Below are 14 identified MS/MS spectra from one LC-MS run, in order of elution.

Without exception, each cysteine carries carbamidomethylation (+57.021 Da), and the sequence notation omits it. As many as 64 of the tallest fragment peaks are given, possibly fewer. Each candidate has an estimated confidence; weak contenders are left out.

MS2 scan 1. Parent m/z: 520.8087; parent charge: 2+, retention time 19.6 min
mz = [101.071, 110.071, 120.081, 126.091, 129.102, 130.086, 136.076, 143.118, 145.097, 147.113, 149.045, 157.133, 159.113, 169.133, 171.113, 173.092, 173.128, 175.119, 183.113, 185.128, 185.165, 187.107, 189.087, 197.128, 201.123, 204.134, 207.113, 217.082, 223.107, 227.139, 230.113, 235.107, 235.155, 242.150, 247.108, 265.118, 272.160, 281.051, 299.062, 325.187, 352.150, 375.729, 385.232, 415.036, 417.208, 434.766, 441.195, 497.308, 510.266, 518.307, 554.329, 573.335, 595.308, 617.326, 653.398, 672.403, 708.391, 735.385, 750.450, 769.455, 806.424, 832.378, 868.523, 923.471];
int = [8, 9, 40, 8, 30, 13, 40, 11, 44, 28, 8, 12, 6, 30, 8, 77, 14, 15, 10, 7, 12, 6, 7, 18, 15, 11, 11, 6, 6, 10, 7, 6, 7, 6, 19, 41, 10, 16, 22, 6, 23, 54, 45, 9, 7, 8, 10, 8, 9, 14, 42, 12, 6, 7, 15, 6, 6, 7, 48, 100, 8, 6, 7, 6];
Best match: TAVPVQNALK (99%)
PTMs: none
Theoretical neutral mass: 1039.6026 Da
Precursor mass error: +0.2 ppm
Fragment assignments: y7+ (769.455) | b2+ (173.092) | y7++ (385.232) | a2+ (145.097) | y1-H2O+ (129.102) | y1+ (147.113) | y1-NH3+ (130.086) | y5+ (573.335) | b3+ (272.160) | internal PVQNA (510.266) | immonium Q (101.071) | y8++ (434.766) | y8+ (868.523) | y6+ (672.403) | internal PVQ (325.187)

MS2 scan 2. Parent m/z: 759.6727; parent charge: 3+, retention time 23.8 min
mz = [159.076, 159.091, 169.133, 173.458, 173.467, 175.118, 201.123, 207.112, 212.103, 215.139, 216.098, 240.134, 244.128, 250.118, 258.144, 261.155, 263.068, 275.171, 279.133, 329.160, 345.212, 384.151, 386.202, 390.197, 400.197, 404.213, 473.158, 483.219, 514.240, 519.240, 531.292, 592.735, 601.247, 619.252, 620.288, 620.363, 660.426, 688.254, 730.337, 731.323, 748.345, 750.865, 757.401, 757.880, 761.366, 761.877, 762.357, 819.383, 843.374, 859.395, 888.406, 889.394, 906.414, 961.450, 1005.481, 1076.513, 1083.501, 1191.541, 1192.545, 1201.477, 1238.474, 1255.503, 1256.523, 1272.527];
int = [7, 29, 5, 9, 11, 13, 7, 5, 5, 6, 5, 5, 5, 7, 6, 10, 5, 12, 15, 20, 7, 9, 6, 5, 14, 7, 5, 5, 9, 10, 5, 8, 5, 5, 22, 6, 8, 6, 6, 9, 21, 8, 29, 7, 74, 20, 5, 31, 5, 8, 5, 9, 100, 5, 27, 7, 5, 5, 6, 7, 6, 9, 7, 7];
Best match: AAWANTNNENDAVSAQTDEQK (99%)
PTMs: none
Theoretical neutral mass: 2275.9941 Da
Precursor mass error: +0.9 ppm
Fragment assignments: y8+ (906.414) | y7+ (819.383) | immonium W (159.091) | y9+ (1005.481) | y5+ (620.288) | y6+ (748.345) | b3+ (329.160) | b4+ (400.197) | y2+ (275.171) | y4+ (519.240) | y8-NH3+ (889.394) | b5+ (514.240) | y6-NH3+ (731.323) | b12-NH3+ (1255.503) | y10+ (1076.513) | b11+ (1201.477) | b12+ (1272.527) | y3+ (404.213) | internal SA (159.076) | y6-H2O+ (730.337) | y3-H2O+ (386.202) | y2-NH3+ (258.144) | y11+ M+1 (1192.545) | y8-H2O+ (888.406) | internal NT (216.098) | y11+ (1191.541) | b8+ (843.374) | internal NEND (473.158)

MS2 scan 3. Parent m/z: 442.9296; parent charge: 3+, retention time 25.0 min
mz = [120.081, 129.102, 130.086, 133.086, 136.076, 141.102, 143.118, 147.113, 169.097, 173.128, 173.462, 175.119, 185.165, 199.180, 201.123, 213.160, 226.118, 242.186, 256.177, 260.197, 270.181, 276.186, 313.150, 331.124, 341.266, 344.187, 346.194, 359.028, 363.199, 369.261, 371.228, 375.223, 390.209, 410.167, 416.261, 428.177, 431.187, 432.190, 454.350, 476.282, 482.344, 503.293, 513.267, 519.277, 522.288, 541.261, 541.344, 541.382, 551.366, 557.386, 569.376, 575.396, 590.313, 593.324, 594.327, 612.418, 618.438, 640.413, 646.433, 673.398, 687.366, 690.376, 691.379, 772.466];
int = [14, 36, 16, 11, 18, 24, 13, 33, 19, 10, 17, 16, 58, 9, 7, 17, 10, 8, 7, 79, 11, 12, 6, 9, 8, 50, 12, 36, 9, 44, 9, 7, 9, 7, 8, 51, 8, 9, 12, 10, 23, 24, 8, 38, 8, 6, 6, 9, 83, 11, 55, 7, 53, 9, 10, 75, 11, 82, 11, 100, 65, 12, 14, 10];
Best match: RVLISAPAGSDLK (99%)
PTMs: none
Theoretical neutral mass: 1325.7667 Da
Precursor mass error: +0.2 ppm
Fragment assignments: b5-H2O+ (551.366) | b6+ (640.413) | y2+ (260.197) | a6+ (612.418) | y7+ (687.366) | internal VL-CO (185.165) | b5+ (569.376) | y6+ (590.313) | internal PAGSD (428.177) | y7++ (344.187) | b3+ (369.261) | y5+ (519.277) | y1-H2O+ (129.102) | y1+ (147.113) | internal AP-CO (141.102) | b4+ (482.344) | internal AP (169.097) | internal VL (213.160) | y1-NH3+ (130.086) | b2-NH3++ (120.081) | b5-H2O++ (276.186) | a4+ (454.350) | internal IS-CO (173.128) | internal PAG (226.118) | a5+ (541.382) | internal AGSD (331.124) | y2-H2O+ (242.186) | a3+ (341.266) | y3+ (375.223) | internal IS (201.123) | b2+ (256.177) | internal PAGS (313.150) | internal PAGSDL (541.261)

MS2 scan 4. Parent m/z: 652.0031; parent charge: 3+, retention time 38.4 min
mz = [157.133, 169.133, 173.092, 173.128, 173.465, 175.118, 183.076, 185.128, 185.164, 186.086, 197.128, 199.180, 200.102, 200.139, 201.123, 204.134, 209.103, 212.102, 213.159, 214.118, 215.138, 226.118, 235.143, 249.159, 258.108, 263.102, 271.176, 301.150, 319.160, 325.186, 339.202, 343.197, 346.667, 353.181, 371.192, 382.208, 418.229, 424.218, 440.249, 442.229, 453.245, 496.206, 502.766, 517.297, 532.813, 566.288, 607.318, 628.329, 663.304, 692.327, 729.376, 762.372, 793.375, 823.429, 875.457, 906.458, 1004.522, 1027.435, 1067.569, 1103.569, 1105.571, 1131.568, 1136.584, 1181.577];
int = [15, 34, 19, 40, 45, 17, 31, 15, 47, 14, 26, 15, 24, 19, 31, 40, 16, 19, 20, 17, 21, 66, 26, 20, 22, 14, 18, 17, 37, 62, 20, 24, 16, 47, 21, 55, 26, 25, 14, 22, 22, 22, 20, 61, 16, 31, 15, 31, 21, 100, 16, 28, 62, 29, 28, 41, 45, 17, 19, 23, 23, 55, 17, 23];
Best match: EAGIAPVGQPQITPVSM[Oxidation]DK (90%)
PTMs: oxidation on M17
Theoretical neutral mass: 1952.9877 Da
Precursor mass error: -0.1 ppm
Fragment assignments: y6+ (692.327) | y7+ (793.375) | internal APVG (325.186) | internal PVGQ (382.208) | y10+ (1131.568) | b4-H2O+ (353.181) | y8+ (906.458) | b2-H2O+ (183.076) | y6-CH4SO+ (628.329) | y10++ (566.288) | b9+ (823.429) | b5-H2O+ (424.218) | a4+ (343.197) | y4+ (496.206) | b3+ (258.108) | b5+ (442.229) | b4+ (371.192) | internal PQI (339.202) | y10-CH4SO+ (1067.569) | a2+ (173.092) | y6++ (346.667) | y7-CH4SO+ (729.376) | internal PVGQPQ (607.318) | internal PQIT (440.249)

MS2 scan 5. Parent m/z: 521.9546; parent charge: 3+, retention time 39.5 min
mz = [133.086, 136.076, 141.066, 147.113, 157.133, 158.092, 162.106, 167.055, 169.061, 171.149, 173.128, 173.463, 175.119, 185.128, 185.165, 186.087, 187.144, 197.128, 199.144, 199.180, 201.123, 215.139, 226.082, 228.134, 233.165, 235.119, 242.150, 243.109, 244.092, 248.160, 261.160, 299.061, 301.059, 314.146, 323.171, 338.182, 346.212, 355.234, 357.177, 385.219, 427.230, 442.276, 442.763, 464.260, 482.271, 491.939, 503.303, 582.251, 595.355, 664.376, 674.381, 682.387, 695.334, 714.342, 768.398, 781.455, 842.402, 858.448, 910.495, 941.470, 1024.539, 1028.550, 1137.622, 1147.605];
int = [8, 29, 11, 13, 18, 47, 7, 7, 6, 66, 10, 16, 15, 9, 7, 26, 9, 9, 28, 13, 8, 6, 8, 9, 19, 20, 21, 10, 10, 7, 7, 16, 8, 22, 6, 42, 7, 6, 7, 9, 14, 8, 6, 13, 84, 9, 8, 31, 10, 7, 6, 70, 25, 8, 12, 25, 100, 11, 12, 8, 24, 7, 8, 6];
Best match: NAGAIINEVSLPHTK (99%)
PTMs: none
Theoretical neutral mass: 1562.8417 Da
Precursor mass error: +0.2 ppm
Fragment assignments: y4+ (482.271) | y6+ (682.387) | a2+ (158.092) | b2+ (186.087) | y7+ (781.455) | y9+ (1024.539) | b4+ (314.146) | internal GAI (242.150) | b5+ (427.230) | y4-H2O+ (464.260) | y1+ (147.113) | y8+ (910.495) | b3+ (243.109) | y5+ (595.355) | y3+ (385.219) | b3-NH3+ (226.082) | y10+ (1137.622) | y6-H2O+ (664.376) | y2+ (248.160) | internal INE (357.177) | b2-NH3+ (169.061) | internal GAII (355.234)
Looks chimeric with: VVFIEDYR (2+, m/z 520.77): y1+ (175.119) | b2+ (199.144) | y2+ (338.182) | b3+ (346.212) | y4+ (582.251) | y5+ (695.334) | y6+ (842.402) | y7+ (941.470)

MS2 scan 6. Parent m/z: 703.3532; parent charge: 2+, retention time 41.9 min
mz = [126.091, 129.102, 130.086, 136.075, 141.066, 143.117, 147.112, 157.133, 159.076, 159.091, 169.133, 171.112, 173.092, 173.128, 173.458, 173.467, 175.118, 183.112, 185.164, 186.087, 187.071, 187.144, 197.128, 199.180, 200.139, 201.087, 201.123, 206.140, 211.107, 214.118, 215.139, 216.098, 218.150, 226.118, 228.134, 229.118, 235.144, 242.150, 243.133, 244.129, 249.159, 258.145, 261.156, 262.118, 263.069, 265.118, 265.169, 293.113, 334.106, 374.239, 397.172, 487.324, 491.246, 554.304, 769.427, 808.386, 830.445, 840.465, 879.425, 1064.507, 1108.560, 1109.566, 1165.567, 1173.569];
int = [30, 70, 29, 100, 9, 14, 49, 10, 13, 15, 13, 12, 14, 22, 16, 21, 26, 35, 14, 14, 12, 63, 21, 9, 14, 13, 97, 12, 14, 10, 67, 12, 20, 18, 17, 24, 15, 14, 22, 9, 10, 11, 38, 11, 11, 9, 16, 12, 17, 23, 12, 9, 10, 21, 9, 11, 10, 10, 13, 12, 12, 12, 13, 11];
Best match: ELVNAAYYTAYK (85%) / something unlisted (15%)
PTMs: none
Theoretical neutral mass: 1404.6925 Da
Precursor mass error: -0.5 ppm
Fragment assignments: immonium Y (136.075) | y1-H2O+ (129.102) | a2+ (215.139) | y1+ (147.112) | y1-NH3+ (130.086) | b2+ (243.133) | y7+ (879.425) | y9+ (1064.507) | y6+ (808.386)

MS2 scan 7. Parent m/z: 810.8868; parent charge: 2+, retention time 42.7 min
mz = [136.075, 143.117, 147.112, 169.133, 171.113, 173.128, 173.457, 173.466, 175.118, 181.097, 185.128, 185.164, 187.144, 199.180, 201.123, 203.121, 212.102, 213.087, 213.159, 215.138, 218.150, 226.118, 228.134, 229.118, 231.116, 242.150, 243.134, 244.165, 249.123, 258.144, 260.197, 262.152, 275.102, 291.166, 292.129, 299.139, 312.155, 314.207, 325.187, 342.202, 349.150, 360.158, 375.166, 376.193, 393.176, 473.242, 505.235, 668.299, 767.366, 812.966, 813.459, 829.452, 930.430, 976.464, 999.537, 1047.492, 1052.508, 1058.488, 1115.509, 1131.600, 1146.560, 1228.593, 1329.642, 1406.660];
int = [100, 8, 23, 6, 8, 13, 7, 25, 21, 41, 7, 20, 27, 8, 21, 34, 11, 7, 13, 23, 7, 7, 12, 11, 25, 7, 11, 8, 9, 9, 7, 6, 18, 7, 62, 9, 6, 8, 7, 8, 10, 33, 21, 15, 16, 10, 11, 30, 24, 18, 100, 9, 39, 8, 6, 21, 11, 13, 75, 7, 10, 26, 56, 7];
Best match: YQTLGQYVYENSR (99%)
PTMs: none
Theoretical neutral mass: 1619.7580 Da
Precursor mass error: +0.7 ppm
Fragment assignments: immonium Y (136.075) | y9+ (1115.509) | b2+ (292.129) | y11+ (1329.642) | y7+ (930.430) | y5+ (668.299) | internal TL-CO (187.144) | y10+ (1228.593) | y6+ (767.366) | internal TL (215.138) | y1+ (175.118) | b3-H2O+ (375.166) | b2-NH3+ (275.102) | b3+ (393.176) | y3+ (376.193) | y8+ (1058.488) | y4+ (505.235) | internal GQY (349.150) | internal LG-CO (143.117) | internal LG (171.113) | y2+ (262.152)

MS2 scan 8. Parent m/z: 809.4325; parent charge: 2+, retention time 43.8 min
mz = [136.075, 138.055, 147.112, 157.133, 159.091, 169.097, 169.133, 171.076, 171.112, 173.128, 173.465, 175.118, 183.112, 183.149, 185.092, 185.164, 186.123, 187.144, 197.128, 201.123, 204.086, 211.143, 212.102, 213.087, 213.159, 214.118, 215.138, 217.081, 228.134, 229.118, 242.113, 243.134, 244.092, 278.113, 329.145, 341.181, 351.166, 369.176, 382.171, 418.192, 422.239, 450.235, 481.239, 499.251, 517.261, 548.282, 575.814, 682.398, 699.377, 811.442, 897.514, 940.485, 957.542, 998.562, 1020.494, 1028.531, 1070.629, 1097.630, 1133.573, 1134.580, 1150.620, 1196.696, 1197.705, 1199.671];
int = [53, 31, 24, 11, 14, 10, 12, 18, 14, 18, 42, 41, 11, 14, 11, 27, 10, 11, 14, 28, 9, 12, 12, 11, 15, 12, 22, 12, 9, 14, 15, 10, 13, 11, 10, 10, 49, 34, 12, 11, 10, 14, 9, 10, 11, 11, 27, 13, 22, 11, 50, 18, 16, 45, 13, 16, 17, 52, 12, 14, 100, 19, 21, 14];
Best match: [Gln->pyro-Glu]-QVGTVPLEEHGTIVR (90%)
PTMs: cyclisation to pyroglutamate on the N-terminus
Theoretical neutral mass: 1616.8522 Da
Precursor mass error: -1.1 ppm
Fragment assignments: y10+ (1150.620) | b4-H2O+ (351.166) | y1+ (175.118) | b4+ (369.176) | y10++ (575.814) | y8+ (940.485) | b5-H2O+ (450.235) | y6+ (682.398) | a2+ (183.112) | y7+ (811.442) | a4+ (341.181)

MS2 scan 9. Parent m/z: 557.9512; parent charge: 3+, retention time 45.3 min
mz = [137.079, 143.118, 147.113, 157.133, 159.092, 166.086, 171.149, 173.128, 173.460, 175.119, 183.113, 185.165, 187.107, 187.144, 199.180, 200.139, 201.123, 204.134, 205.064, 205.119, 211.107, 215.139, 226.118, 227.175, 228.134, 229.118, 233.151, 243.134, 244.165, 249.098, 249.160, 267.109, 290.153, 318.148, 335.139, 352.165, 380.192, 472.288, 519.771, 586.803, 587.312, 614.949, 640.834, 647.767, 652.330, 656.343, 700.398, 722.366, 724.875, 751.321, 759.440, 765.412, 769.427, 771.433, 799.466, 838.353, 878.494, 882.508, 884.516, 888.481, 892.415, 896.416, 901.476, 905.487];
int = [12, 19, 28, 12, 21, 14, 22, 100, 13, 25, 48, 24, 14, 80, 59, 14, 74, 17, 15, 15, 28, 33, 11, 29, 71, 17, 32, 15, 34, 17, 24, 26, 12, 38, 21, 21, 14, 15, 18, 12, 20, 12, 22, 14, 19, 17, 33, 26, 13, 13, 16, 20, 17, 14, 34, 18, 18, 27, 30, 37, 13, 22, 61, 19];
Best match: EVYLEHPELFGNPK (90%)
PTMs: none
Theoretical neutral mass: 1670.8304 Da
Precursor mass error: +0.8 ppm
Fragment assignments: a2+ (201.123) | y8+ (901.476) | y2+ (244.165) | y1+ (147.113) | b2-H2O+ (211.107) | y12++ (722.366) | y11++ (640.834) | y9++ (519.771) | b2+ (229.118)

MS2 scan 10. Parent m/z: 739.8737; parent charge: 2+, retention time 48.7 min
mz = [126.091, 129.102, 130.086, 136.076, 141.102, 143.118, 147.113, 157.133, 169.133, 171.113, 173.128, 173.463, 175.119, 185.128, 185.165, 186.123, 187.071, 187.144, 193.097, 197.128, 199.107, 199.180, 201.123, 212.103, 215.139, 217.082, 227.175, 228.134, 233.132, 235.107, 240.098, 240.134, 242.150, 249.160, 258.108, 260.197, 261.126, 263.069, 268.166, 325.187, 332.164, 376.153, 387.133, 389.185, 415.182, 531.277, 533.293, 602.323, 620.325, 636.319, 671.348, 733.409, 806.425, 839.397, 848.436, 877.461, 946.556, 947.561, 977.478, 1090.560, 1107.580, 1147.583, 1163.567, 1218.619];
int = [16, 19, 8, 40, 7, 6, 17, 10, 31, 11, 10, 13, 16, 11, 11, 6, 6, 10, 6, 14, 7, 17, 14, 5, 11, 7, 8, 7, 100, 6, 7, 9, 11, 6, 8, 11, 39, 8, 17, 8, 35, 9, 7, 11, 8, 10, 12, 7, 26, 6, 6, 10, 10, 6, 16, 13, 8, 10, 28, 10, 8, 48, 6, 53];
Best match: M[Oxidation]IAGLEDISSGELK (99%)
PTMs: oxidation on M1
Theoretical neutral mass: 1477.7334 Da
Precursor mass error: -0.4 ppm
Fragment assignments: a2+ (233.132) | y12+ (1218.619) | y11+ (1147.583) | b2+ (261.126) | b3+ (332.164) | y9+ (977.478) | y6+ (620.325) | y1-H2O+ (129.102) | y1+ (147.113) | b3-CH4SO+ (268.166) | y8+ (848.436) | internal IS (201.123) | b2-CH4SO+ (197.128) | y5+ (533.293) | y2+ (260.197) | internal IAG (242.150) | internal IA (185.128) | b4+ (389.185) | internal GL (171.113) | y10+ (1090.560) | y7+ (733.409) | internal IA-CO (157.133) | internal IS-CO (173.128) | y1-NH3+ (130.086) | internal GLED (415.182) | b4-CH4SO+ (325.187) | internal GE (187.071) | internal GL-CO (143.118)

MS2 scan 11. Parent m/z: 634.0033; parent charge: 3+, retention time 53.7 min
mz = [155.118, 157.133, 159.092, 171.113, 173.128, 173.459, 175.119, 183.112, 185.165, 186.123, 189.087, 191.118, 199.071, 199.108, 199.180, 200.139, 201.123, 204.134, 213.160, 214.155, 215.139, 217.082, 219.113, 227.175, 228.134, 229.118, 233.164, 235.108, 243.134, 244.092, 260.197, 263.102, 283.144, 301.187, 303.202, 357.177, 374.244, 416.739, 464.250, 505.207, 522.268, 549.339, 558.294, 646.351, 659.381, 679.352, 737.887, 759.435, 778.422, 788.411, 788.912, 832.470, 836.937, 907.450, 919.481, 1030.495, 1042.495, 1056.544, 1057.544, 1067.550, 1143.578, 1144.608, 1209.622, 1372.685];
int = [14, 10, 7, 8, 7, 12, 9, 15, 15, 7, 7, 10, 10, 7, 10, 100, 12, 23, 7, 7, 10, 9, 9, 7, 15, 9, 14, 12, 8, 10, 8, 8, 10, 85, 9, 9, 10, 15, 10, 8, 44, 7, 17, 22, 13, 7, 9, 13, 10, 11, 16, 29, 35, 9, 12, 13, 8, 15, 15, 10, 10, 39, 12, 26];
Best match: NIPTGTFIHNVELYPGK (99%)
PTMs: none
Theoretical neutral mass: 1898.9890 Da
Precursor mass error: -0.5 ppm
Fragment assignments: a2+ (200.139) | y3+ (301.187) | y15++ (836.937) | y2+ (204.134) | y15+++ (558.294) | y14++ M+1 (788.912) | b2+ (228.134) | y9+ M+1 (1057.544) | y9+ (1056.544) | y8+ (919.481) | y14++ (788.411) | y4+ (464.250) | y13++ (737.887) | internal PTGT (357.177) | y2-H2O+ (186.123)

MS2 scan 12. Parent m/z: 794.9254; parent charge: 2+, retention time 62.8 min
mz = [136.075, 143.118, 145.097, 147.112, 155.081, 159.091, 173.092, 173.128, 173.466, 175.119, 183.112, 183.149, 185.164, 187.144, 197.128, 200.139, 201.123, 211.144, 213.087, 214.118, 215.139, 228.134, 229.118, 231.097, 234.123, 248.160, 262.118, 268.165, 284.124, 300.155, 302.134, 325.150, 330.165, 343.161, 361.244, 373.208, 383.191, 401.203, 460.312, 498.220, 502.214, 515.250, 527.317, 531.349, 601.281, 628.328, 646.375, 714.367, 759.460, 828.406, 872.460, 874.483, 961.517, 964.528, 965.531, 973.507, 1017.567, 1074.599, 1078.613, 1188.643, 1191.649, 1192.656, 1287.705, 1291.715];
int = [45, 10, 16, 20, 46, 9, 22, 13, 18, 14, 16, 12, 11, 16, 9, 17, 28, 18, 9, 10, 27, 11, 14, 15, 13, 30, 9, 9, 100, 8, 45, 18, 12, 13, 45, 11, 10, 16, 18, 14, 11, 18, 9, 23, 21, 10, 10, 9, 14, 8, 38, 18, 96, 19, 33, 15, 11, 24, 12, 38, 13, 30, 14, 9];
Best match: ATEVNISDLDAVITK (99%)
PTMs: none
Theoretical neutral mass: 1587.8356 Da
Precursor mass error: +0.4 ppm
Fragment assignments: b3-H2O+ (284.124) | y9+ (961.517) | b2-H2O+ (155.081) | b3+ (302.134) | y3+ (361.244) | y11+ (1188.643) | y2+ (248.160) | internal IS (201.123) | internal IT (215.139) | y10+ (1074.599) | y5+ (531.349) | b2+ (173.092) | y1+ (147.112) | y4+ (460.312) | b5+ (515.250) | y8+ (874.483) | internal EVN-H2O (325.150) | internal NI-CO (200.139) | internal IS-H2O (183.112) | a2+ (145.097) | internal IT-CO (187.144) | b4+ (401.203) | internal TE (231.097) | y12+ (1287.705) | y7+ (759.460) | internal EV (229.118) | b5-NH3+ (498.220) | internal EVN (343.161) | internal IS-CO (173.128) | internal TEV (330.165) | internal NI (228.134) | a4+ (373.208) | internal VN (214.118) | y6+ (646.375) | b4-H2O+ (383.191) | b6+ (628.328) | internal IT-H2O (197.128) | internal TE-H2O (213.087) | internal LDA (300.155)

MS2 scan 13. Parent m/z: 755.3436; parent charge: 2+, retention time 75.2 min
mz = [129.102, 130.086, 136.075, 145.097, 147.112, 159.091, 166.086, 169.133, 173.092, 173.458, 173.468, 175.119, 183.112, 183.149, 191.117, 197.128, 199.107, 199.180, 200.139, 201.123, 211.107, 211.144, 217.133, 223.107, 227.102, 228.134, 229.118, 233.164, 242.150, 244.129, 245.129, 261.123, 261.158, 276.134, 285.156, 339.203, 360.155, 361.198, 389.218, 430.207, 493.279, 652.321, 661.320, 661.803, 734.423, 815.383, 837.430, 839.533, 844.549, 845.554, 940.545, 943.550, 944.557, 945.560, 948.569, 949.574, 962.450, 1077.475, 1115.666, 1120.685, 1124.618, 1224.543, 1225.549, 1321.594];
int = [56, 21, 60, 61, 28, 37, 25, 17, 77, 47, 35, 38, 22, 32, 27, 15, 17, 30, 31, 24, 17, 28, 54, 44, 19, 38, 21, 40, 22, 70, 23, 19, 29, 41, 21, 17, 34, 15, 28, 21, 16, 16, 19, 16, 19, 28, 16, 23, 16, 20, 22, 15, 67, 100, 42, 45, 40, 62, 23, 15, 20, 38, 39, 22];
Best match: TSPFDFYQYWR (99%)
PTMs: none
Theoretical neutral mass: 1508.6725 Da
Precursor mass error: +0.1 ppm
Fragment assignments: y7+ (1077.475) | immonium Y (136.075) | y6+ (962.450) | y8+ M+1 (1225.549) | y8+ (1224.543) | y1+ (175.119) | immonium W (159.091) | y5+ (815.383) | y9+ (1321.594) | y4+ (652.321) | y2+ (361.198)

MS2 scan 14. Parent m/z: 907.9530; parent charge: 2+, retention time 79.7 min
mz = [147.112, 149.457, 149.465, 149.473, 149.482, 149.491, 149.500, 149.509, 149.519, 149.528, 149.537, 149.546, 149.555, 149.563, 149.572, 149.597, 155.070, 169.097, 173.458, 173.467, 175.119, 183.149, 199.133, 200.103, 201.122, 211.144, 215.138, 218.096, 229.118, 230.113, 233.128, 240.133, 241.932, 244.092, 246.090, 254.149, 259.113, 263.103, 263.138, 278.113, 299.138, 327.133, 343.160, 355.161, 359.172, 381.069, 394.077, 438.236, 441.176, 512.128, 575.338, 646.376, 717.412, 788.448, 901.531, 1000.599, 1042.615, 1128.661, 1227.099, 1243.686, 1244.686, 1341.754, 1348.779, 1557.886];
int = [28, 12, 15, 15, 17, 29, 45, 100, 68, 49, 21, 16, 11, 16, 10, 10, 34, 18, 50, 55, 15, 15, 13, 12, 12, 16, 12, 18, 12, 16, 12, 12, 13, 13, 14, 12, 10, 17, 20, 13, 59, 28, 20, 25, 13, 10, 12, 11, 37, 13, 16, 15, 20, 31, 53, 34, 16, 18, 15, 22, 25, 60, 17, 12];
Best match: YYNMDQVIAAALESVK (99%)
PTMs: none
Theoretical neutral mass: 1813.8920 Da
Precursor mass error: -0.3 ppm
Fragment assignments: a2+ (299.138) | y9+ (901.531) | b3+ (441.176) | y10+ (1000.599) | y8+ (788.448) | y1+ (147.112) | b2+ (327.133) | y12+ M+1 (1244.686) | y12+ (1243.686) | y7+ (717.412) | internal DQV (343.160) | y11+ (1128.661) | y5+ (575.338) | y6+ (646.376)

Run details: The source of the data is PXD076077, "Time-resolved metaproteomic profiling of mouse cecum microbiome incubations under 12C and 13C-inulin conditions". Proteins were proteolysed with trypsin. MS/MS on Orbitrap Fusion, fragmentation by HCD.